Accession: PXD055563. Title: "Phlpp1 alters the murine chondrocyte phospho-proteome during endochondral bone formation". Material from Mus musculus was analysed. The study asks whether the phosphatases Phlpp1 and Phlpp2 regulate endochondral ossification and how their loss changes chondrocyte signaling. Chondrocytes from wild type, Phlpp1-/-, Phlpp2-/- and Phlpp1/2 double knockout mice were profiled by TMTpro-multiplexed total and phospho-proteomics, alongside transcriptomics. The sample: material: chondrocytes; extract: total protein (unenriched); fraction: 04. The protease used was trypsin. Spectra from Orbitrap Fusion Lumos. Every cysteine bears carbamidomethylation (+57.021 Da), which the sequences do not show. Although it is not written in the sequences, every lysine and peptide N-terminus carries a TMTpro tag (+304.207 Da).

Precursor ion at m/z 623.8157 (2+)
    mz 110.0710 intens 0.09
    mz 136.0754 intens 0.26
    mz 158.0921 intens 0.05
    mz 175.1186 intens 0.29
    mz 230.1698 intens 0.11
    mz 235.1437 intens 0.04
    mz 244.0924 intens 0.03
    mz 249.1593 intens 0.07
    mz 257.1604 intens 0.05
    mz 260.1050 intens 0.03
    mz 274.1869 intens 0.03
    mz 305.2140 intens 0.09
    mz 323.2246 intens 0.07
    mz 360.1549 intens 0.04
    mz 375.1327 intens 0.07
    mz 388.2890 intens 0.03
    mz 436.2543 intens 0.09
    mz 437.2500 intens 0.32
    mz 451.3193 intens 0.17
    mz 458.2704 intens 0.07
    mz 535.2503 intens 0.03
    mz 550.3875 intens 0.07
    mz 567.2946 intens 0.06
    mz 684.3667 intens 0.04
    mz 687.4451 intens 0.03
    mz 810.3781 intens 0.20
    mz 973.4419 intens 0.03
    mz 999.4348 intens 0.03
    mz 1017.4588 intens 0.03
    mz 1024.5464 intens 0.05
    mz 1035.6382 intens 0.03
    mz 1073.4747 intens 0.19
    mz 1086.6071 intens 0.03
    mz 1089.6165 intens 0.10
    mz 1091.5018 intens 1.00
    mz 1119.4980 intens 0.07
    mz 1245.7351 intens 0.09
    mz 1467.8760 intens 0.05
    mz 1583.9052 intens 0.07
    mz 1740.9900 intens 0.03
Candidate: MMQDYVR
Conf.: very high
Molecular formula: C47[13C]7H88N12[15N]2O15S2 | Monoisotopic mass: 1245.6171 Da | Bonds covered: 5 of 6 | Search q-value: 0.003 | Observed mass: 1245.617 Da | Peptide ends: one end was not made by the enzyme | Residues the ladder does not order: Q3-D4
Explained peaks: 136.0754: immonium Y, 158.0921: y1-NH3, 175.1186: y1, 257.1604: y2-NH3, 274.1869: y2, 305.2140: tag ion, 375.1327: int MQD, 436.2543: b1, 437.2500: y3, 535.2503: y4-NH3, 567.2946: b2, 810.3781: b4, 973.4419: b5